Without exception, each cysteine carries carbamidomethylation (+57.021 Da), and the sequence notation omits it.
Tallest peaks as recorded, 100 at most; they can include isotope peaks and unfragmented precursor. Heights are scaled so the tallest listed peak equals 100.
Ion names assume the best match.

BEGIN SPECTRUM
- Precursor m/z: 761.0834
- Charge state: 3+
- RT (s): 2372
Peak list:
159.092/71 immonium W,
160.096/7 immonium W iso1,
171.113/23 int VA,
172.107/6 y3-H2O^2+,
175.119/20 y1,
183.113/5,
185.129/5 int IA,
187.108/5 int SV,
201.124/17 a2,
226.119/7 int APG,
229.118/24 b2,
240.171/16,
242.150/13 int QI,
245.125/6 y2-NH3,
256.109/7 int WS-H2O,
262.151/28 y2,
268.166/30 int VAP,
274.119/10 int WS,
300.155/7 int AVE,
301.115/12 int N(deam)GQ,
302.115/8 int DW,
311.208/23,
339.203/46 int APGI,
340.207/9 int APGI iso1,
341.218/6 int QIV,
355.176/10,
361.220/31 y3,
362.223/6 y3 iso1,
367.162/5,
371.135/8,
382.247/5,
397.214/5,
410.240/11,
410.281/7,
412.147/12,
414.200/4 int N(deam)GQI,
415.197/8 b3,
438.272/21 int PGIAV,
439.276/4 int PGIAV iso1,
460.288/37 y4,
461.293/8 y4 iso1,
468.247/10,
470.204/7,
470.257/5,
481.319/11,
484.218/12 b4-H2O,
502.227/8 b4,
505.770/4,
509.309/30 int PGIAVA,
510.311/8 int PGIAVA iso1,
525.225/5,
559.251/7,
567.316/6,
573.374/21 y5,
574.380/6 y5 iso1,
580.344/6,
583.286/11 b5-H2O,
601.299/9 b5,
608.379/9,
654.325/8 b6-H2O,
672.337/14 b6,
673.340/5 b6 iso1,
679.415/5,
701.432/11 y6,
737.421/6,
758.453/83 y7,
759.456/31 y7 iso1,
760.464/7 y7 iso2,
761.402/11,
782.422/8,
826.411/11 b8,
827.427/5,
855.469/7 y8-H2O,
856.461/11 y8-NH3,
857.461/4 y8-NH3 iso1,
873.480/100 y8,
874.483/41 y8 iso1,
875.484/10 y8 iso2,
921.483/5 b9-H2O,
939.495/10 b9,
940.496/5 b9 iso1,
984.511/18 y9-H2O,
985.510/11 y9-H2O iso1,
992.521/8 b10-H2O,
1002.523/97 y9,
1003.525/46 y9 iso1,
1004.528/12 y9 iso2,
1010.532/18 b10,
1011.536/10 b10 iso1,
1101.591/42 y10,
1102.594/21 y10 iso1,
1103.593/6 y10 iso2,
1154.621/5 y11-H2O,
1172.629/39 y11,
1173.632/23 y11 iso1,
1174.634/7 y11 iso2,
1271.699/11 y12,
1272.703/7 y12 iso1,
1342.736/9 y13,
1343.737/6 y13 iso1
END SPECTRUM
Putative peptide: LDWSVAPGIAVAVEN(deam)GQIVVSR (very strong)
Mods: deamidation on N15; Elemental formula: C102H165N27O32; Monoisotopic mass: 2280.2114 Da; Mass error: +7.4 ppm; Protein match: Large ribosomal subunit protein uL6 (rplF, A0A0K2G9V7); Position in protein: 33-54; Protein's organism: Nitrospira moscoviensis; Neutral mass: 2280.228 Da; Residues the ladder does not order: L1-D2, P7-G8

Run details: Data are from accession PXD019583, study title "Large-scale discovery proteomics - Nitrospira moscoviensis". Organism(s): Nitrospira moscoviensis. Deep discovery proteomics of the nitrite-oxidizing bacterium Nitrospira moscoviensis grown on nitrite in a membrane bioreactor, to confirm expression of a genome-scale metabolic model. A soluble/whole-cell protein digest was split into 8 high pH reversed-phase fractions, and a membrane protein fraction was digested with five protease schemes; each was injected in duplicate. Sample conditions: strain: M-1; genome: NZ_CP011801.1; material: cells; medium: NOB mineral salts medium with nitrite; setting: membrane bioreactor, steady state; extract: membrane protein fraction (DDM solubilised). The protease used was trypsin. Data were collected on Q Exactive.